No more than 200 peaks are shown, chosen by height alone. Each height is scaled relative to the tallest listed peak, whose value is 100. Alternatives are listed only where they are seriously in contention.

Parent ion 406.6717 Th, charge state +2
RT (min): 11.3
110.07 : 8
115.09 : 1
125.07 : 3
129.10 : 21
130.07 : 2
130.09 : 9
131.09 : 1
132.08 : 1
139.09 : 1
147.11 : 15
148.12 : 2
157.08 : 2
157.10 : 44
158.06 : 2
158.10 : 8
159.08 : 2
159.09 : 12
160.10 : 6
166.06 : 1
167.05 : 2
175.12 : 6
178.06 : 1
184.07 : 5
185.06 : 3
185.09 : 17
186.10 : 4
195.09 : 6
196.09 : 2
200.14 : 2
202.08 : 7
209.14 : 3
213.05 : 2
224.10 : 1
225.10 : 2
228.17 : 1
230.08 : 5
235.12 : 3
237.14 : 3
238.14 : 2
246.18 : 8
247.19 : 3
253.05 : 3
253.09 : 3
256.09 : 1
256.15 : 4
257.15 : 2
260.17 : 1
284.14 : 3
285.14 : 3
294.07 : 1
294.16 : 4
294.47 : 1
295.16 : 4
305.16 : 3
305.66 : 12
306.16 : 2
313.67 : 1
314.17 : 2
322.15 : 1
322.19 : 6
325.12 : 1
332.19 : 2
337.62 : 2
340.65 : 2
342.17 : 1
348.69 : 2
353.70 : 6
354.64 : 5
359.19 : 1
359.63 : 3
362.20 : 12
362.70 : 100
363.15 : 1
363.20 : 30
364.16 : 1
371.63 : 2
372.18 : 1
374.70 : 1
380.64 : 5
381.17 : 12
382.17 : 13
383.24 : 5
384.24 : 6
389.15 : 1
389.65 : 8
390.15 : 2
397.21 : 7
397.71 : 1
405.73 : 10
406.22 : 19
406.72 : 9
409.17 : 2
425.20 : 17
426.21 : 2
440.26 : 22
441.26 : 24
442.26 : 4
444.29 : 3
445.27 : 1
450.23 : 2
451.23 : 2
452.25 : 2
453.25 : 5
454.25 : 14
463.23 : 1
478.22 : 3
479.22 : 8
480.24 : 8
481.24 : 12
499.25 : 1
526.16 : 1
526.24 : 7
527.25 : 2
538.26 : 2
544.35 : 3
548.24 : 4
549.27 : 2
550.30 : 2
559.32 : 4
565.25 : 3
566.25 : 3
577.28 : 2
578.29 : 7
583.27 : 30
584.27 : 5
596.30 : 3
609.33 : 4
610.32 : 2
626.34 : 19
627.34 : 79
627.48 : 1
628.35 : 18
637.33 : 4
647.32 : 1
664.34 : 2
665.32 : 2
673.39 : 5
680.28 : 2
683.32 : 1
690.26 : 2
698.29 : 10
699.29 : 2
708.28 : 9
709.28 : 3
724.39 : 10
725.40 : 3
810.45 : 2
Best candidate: NDGTCFR
Conf.: high
PTMs: none
Calculated monoisotopic mass: 811.3283 Da
Share of listed intensity explained: 11%
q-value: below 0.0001
From protein: ROK family protein (Amuc_0590, B2UPF0)
Protein positions: 45-51
Marked peaks:
| m/z | ion |
|---|---|
| 175.12 | y1 |
| 322.19 | y2 |
| 425.20 | y3 |
| 526.24 | y4 |
| 583.27 | y5 |
| 698.29 | y6 |
| 230.08 | b2 |
| 305.16 | y2-NH3 |
| 565.25 | y5-H2O |
| 680.28 | y6-H2O |
| 340.65 | y6-H2O++ |
| 213.05 | b2-NH3 |
| 202.08 | a2 |
| 527.25 | y4 13C |
| 584.27 | y5 13C |
Looks chimeric with: AKIPHEVLNAK [z=3] - y1 147.11, b2 200.14, y3 332.19, y4 445.27, y5 544.35, y6 673.39, y7 810.45

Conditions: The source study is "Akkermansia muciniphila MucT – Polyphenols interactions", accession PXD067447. The sample is from Akkermansia muciniphila ATCC BAA-835. The sample: strain: MucT (ATCC BAA-835); material: cells; medium: basal medium; treatment: vehicle control; time: 12 h. The protease here was trypsin. Run on Orbitrap Exploris 480, fragmented with HCD.